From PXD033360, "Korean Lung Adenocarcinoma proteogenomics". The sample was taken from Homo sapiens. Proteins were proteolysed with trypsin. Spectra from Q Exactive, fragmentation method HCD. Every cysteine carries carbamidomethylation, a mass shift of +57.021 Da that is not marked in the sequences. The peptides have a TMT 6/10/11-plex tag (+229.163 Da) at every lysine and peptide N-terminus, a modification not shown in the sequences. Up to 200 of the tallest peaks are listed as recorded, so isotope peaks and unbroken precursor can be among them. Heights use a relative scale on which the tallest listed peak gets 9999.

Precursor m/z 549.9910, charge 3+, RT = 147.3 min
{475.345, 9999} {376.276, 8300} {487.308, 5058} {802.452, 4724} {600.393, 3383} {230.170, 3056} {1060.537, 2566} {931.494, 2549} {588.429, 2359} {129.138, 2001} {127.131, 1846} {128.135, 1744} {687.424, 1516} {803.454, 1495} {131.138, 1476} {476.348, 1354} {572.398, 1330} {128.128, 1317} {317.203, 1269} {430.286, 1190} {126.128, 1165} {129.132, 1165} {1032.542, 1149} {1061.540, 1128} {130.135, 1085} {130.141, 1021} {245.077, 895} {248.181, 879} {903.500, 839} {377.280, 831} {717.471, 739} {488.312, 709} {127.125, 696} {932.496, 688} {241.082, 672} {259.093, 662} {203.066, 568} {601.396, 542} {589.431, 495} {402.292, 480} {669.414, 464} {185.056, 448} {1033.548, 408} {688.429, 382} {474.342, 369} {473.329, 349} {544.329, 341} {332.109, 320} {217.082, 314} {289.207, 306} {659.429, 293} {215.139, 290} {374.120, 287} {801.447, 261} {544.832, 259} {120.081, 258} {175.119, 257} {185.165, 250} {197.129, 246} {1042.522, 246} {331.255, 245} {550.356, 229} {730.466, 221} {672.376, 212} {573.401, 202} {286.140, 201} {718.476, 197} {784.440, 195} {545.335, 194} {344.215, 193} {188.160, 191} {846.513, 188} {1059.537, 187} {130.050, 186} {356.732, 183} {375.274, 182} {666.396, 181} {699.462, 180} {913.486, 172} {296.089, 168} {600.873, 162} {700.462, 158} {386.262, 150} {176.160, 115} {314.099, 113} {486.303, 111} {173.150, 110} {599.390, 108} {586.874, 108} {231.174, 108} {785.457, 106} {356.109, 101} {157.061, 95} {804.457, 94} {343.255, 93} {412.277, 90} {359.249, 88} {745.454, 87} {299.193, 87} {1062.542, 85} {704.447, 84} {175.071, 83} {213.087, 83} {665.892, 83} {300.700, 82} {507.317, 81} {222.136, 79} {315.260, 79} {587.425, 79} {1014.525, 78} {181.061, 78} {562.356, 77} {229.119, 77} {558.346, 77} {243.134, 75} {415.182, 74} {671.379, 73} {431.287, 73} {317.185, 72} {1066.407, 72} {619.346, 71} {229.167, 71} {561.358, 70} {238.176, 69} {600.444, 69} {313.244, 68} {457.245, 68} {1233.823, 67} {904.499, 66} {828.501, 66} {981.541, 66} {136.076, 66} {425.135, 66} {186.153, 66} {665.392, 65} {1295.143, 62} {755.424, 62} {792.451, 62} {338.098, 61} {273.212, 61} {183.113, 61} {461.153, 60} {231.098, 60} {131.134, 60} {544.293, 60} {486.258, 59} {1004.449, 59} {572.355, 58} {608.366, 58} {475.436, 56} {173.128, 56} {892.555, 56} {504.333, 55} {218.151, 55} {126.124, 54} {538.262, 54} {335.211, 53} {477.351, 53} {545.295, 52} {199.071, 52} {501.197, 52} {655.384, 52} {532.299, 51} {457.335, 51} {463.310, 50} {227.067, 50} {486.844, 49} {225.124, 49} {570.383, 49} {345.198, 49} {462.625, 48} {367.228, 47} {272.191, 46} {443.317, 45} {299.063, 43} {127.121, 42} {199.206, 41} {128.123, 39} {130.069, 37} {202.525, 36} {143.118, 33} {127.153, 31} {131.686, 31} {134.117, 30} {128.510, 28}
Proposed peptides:
1. SLGLSDEEIVK [99%]
Monoisotopic mass: 1646.9496 Da; Mass error: +0.9 ppm; Bonds covered: 10 of 10; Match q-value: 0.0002; Protein match: Leucine--tRNA ligase, cytoplasmic (LARS1, Q9P2J5); Observed mass: 1646.951 Da
Peaks accounted for:
m/z 126.124: tag reporter
m/z 126.128: tag reporter
m/z 127.121: tag reporter
m/z 127.125: tag reporter
m/z 127.131: tag reporter
m/z 128.123: tag reporter
m/z 128.128: tag reporter
m/z 128.135: tag reporter
m/z 129.132: tag reporter
m/z 129.138: tag reporter
m/z 130.135: tag reporter
m/z 130.141: tag reporter
m/z 131.134: tag reporter
m/z 131.138: tag reporter
m/z 175.071: int. SD-CO
m/z 185.056: int. SD-H2O
m/z 203.066: int. SD
m/z 215.139: int. EI-CO
m/z 217.082: int. DE-CO
m/z 225.124: int. EI-H2O
m/z 227.067: int. DE-H2O
m/z 230.170: intact tag
m/z 231.098: int. EE-CO
m/z 231.174: intact tag+i
m/z 238.176: y2^2
m/z 241.082: int. EE-H2O
m/z 243.134: int. EI
m/z 245.077: int. DE
m/z 259.093: int. EE
m/z 289.207: a1
m/z 314.099: int. SDE-H2O
m/z 317.203: b1
m/z 332.109: int. SDE
m/z 356.109: int. DEE-H2O
m/z 359.249: y1-NH3
m/z 374.120: int. DEE
m/z 376.276: y1
m/z 377.280: y1+i
m/z 402.292: a2
m/z 412.277: b2-H2O
m/z 430.286: b2
m/z 431.287: b2+i
m/z 457.335: y2-H2O
m/z 461.153: int. SDEE
m/z 475.345: y2
m/z 476.348: y2+i
m/z 477.351: y2+2i
m/z 487.308: b3
m/z 488.312: b3+i
m/z 572.398: a4
m/z 573.401: a4+i
m/z 588.429: y3
m/z 589.431: y3+i
m/z 600.393: b4
m/z 601.396: b4+i
m/z 659.429: a5
m/z 669.414: b5-H2O
m/z 687.424: b5
m/z 688.429: b5+i
m/z 699.462: y4-H2O
m/z 700.462: y4-H2O+i
m/z 717.471: y4
m/z 718.476: y4+i
m/z 784.440: b6-H2O
m/z 802.452: b6
m/z 803.454: b6+i
m/z 804.457: b6+2i
m/z 828.501: y5-H2O
m/z 846.513: y5
m/z 903.500: a7
m/z 904.499: a7+i
m/z 913.486: b7-H2O
m/z 931.494: b7
m/z 932.496: b7+i
m/z 1032.542: a8
m/z 1033.548: a8+i
m/z 1042.522: b8-H2O
m/z 1060.537: b8
m/z 1061.540: b8+i
m/z 1062.542: b8+2i